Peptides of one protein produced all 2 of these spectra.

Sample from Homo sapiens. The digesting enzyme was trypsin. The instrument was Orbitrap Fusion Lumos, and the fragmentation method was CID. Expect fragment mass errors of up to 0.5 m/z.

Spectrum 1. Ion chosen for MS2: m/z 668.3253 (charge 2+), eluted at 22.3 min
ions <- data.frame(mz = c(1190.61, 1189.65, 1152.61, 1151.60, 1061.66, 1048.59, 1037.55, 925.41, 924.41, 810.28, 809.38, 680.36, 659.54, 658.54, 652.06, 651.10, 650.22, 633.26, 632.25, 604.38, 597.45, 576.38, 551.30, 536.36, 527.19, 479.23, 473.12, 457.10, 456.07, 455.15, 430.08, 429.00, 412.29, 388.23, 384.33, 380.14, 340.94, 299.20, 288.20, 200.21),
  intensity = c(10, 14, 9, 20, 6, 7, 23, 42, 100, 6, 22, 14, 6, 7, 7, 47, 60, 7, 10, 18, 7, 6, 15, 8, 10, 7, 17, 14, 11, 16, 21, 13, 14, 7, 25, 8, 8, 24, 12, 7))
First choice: LANIDEEM(diox)LQK, fairly high, 90%
Matched peaks: b3+ at 299.20, y5++ at 340.94, a4+ at 384.33, y3+ at 388.23, b4+ at 412.29, b5+ at 527.19, y4+ at 551.30, y9++ at 576.38, y5+ at 680.36, y6+ at 809.38, y6+ iso1 at 810.28, y7+ at 924.41, y7+ iso1 at 925.41, y8+ at 1037.55, b9+ at 1061.66, y9+ at 1151.60, y9+ iso1 at 1152.61, b10+ at 1189.65, b10+ iso1 at 1190.61

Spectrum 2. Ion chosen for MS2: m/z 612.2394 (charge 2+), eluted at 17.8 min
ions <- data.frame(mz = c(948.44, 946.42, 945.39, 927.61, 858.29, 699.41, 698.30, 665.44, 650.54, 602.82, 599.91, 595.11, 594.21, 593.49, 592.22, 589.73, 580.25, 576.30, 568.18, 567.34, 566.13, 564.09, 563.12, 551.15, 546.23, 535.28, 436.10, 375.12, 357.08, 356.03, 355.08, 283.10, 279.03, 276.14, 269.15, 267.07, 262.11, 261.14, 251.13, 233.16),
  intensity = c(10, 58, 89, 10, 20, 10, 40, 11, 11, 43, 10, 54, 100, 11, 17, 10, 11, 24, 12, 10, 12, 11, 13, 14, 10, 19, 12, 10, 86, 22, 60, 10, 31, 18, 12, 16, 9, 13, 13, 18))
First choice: YDSC(cam)YC(cam)VEK, high, 99%
Matched peaks: a2+ at 251.13, b2-H2O+ at 261.14, y2+ at 276.14, b2+ at 279.03, y3+ at 375.12, y4+ at 535.28, precursor-H2O++ at 602.82, y5+ at 698.30, y5+ iso1 at 699.41, y6+ at 858.29, y7+ at 945.39, y7+ iso1 at 946.42, b7+ at 948.44

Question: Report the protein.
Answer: Arginine--tRNA ligase, cytoplasmic (RARS1, P54136).

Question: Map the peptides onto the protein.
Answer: LANIDEEMLQK (547-557), YDSCYCVEK (612-620).

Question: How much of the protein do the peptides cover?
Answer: Residues covered: 20; residues in the protein: 660; coverage: 3%.